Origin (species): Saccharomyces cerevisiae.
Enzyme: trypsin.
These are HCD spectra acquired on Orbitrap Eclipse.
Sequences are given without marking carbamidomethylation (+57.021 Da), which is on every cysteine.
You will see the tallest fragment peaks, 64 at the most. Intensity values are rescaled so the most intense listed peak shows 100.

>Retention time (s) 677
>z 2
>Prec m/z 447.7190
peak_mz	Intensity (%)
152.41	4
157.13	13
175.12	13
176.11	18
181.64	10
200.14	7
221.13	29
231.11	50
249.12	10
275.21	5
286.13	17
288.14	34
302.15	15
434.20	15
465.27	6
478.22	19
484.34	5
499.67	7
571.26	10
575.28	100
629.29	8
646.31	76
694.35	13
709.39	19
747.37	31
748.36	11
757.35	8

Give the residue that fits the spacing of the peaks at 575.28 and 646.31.
A residue mass of 71.04, that of alanine (A), matches the observed gap of 71.03.

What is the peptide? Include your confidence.
1) FTAPSSER | near certain, 99%

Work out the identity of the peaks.
175.12 y1; 478.22 y4; 575.28 y5; 288.14 y5++; 646.31 y6; 747.37 y7; 249.12 b2; 629.29 y6-NH3; 231.11 b2-H2O; 302.15 b3-H2O; 221.13 a2

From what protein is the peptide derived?
Large ribosomal subunit protein uL24B (RPL26B, P53221), residues 20 to 27.

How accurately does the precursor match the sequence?
Against the calculated m/z of 447.7194, the error is -0.9 ppm.

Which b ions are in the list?
b2.